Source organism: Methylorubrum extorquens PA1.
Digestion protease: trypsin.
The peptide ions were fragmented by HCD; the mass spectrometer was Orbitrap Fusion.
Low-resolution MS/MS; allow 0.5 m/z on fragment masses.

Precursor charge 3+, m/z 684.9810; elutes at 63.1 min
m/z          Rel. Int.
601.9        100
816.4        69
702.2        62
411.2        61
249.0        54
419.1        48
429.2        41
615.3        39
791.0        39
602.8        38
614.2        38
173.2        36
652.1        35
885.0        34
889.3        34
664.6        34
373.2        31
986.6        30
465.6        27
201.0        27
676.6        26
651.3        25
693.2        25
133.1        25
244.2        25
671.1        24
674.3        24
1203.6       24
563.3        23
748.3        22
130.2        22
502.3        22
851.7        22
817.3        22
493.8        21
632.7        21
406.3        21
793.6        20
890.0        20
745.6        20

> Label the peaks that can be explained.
[(249.0, "a2"), (373.2, "y7²⁺"), (419.1, "b3-H2O"), (465.6, "y9²⁺"), (493.8, "y10²⁺"), (601.9, "y12²⁺"), (614.2, "y6"), (651.3, "b5 or y13²⁺"), (702.2, "y14²⁺"), (745.6, "y7"), (816.4, "y8"), (817.3, "y8 iso1"), (889.3, "y17²⁺"), (986.6, "y10")]

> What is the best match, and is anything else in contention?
{"EFC(cam)TITVTDGIAMGHGGMR": "near certain, 99%"}

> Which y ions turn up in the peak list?
y6, y7, y8, y9, y10, y12, y14 and y17.